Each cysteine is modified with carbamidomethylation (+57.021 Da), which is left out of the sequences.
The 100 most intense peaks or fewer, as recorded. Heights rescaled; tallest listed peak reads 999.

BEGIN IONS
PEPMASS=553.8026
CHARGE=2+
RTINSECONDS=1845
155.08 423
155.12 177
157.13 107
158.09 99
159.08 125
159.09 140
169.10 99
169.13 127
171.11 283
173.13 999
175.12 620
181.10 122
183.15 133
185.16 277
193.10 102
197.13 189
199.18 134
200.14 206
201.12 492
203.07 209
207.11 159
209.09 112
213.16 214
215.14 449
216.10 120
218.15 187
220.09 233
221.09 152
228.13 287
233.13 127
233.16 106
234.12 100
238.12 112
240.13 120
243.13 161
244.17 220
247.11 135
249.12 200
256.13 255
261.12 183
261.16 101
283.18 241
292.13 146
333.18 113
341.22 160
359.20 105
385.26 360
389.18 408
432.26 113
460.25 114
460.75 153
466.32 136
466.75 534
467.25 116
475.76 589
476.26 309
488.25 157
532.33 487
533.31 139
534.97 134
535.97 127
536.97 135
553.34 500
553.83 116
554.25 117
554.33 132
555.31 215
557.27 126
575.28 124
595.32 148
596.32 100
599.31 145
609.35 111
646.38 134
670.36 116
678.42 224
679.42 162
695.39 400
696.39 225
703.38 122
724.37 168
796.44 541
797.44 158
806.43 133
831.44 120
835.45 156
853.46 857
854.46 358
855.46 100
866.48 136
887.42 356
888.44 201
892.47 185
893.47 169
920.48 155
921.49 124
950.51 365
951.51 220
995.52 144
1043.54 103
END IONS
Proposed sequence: GVPGTYFPLR
Estimated confidence: almost certain
Not ruled out: none in contention
Monoisotopic mass: 1105.5920 Da | Precursor mass error: -1.2 ppm | Cleavages seen: 7 of 9 | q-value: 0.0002 | Neutral mass: 1105.591 Da
Identified fragments: 853.46 y7; 175.12 y1; 475.76 y8++; 796.44 y6; 466.75 y8-H2O++; 532.33 y4; 695.39 y5; 950.51 y8; 385.26 y3; 854.46 y7 13C; 476.26 y8++ 13C; 256.13 int PGT; 696.39 y5 13C; 951.51 y8 13C; 797.44 y6 13C; 835.45 y7-H2O; 557.27 b6-H2O; 467.25 y8-H2O++ 13C; 238.12 int PGT-H2O; 855.46 y7 13C2; 158.09 y1-NH3

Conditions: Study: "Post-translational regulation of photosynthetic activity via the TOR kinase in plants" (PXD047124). The origin of the sample is Nicotiana benthamiana. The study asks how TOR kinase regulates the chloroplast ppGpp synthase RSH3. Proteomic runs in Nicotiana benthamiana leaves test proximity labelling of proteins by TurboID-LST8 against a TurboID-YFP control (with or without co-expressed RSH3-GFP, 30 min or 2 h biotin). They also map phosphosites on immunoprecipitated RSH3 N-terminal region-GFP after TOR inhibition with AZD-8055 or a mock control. Sample details: material: leaf; treatment: biotin labelling; time: 30 min; extract: streptavidin enrichment of biotinylated proteins. The digesting enzyme was trypsin. The mass spectrometer used was Q Exactive, with HCD as the fragmentation method.